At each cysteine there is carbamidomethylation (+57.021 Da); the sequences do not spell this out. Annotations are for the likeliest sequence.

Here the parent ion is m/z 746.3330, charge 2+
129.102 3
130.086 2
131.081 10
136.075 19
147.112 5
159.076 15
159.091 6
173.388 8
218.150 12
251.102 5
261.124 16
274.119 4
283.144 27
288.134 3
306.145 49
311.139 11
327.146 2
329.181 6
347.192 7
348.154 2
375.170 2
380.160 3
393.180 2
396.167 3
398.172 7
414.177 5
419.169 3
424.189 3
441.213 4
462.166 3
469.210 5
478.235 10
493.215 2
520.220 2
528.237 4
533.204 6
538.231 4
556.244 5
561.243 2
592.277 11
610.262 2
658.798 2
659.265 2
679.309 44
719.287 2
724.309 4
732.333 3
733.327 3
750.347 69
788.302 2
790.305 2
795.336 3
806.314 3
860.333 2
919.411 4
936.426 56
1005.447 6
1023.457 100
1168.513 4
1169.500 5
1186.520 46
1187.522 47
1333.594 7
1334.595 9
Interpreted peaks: y1-H2O = 129.102; y1-NH3 = 130.086; a2 = 131.081; Imm-Y = 136.075; y1 = 147.112; b2 = 159.076; Imm-W = 159.091; y2 = 218.150; internal YS = 251.102; internal SW = 274.119; internal FY-CO = 283.144; b3-H2O = 288.134; b3 = 306.145; internal FY = 311.139; y3-H2O = 329.181; y3 = 347.192; internal FYS-H2O = 380.160; internal FYS = 398.172; a4 = 441.213; internal SNME = 462.166; b4 = 469.210; y4 = 478.235; b5-H2O = 538.231; b5 = 556.244; y5 = 592.277; y6 = 679.309; b6-H2O = 724.309; y7-H2O = 732.333; y7-NH3 = 733.327; y7 = 750.347; y8 = 936.426; y9-H2O = 1005.447; y9 = 1023.457; y10-H2O = 1168.513; y10-NH3 = 1169.500; y10 = 1186.520; y10 13C = 1187.522; y11 = 1333.594; y11 13C = 1334.595
Proposed sequence: SAFYSWASNMEAK
Assignment confidence: firm, 99%
Precursor mass error: +1.0 ppm | Intensity explained: 88% | Cleavages seen: 11 of 12 | Protein: cytochrome-c oxidase (ctaC2, A0A0D8FR91) | Protein positions: 254-266 | Protein's organism: Ferrimicrobium acidiphilum | Observed mass: 1490.651 Da

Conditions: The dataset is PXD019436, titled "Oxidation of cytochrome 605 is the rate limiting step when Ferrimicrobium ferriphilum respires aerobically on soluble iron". Sample from Ferrimicrobium acidiphilum DSM 19497. Peptides were produced with trypsin as the protease. Tandem mass spectra were obtained on Orbitrap Fusion by means of HCD fragmentation.